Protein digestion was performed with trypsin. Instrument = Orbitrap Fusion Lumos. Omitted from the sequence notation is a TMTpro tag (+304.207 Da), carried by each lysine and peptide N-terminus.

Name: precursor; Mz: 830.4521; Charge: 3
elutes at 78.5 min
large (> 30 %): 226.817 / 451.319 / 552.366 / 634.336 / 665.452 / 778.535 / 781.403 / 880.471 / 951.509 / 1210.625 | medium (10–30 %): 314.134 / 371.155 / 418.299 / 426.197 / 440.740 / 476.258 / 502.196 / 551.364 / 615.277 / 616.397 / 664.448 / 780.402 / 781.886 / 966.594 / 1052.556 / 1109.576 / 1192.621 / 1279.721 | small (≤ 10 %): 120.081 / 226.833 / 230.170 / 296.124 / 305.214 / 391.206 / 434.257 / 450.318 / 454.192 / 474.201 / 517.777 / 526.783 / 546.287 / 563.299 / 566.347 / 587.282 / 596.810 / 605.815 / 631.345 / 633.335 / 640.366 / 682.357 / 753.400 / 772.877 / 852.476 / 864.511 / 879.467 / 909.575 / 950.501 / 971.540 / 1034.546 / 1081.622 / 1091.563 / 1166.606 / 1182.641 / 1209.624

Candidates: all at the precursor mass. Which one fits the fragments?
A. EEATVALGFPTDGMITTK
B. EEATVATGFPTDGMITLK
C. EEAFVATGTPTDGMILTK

EEAFVATGTPTDGMILTK, option C.

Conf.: 99%
Identified fragments: 120.081 = immonium F, 296.124 = int. PTD-H2O, 305.214 = whole tag, 314.134 = int. PTD, 371.155 = int. PTDG, 434.257 = b1, 451.319 = y1, 502.196 = int. PTDGM, 552.366 = y2, 563.299 = b2, 615.277 = int. PTDGMI, 634.336 = b3, 640.366 = y9^2+, 665.452 = y3, 778.535 = y4, 781.403 = b4, 852.476 = a5, 880.471 = b5, 909.575 = y5, 951.509 = b6, 966.594 = y6, 1034.546 = b7-H2O, 1052.556 = b7, 1081.622 = y7, 1091.563 = b8-H2O, 1109.576 = b8, 1192.621 = b9-H2O, 1210.625 = b9, 1279.721 = y9